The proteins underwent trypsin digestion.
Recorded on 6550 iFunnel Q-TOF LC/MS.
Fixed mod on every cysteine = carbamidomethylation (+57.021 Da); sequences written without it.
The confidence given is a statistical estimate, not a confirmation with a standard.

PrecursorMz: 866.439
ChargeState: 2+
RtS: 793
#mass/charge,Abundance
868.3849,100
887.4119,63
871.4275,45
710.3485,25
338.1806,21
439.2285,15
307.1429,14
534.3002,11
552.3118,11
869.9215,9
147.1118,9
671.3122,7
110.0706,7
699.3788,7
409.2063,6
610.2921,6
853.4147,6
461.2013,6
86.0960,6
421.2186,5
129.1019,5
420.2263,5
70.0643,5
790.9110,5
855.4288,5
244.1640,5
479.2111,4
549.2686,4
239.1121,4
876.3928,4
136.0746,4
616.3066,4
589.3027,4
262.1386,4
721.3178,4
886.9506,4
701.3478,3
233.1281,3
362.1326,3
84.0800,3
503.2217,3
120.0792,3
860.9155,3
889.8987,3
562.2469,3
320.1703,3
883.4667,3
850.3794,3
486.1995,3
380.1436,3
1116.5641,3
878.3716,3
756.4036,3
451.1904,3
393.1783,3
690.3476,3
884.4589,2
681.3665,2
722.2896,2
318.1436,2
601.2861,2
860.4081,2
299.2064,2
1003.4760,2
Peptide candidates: {"PYGNAILNAQTPVMDK": "99%"}
Modifications: none | Calculated monoisotopic mass: 1730.8662 Da | Bonds covered: 9 of 15 | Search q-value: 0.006 | From protein: 2,3-bisphosphoglycerate-independent phosphoglycerate mutase (ipgm-1, G5EFZ1) | Location: 45-60 | Observed mass: 1730.863 Da | Residues the ladder does not order: P1-G3, N4-A5, N8-Q10, P12-V13
Explained peaks:
70.0643 Imm-P
84.0800 Imm-K-NH3
86.0960 Imm-L/I
129.1019 y1-H2O
136.0746 Imm-Y
147.1118 y1
233.1281 a2
262.1386 y2
318.1436 b3
393.1783 y3
486.1995 b5-NH3
503.2217 b5
589.3027 y5
616.3066 b6
690.3476 y6
871.4275 y8-H2O
1003.4760 y9
1116.5641 y10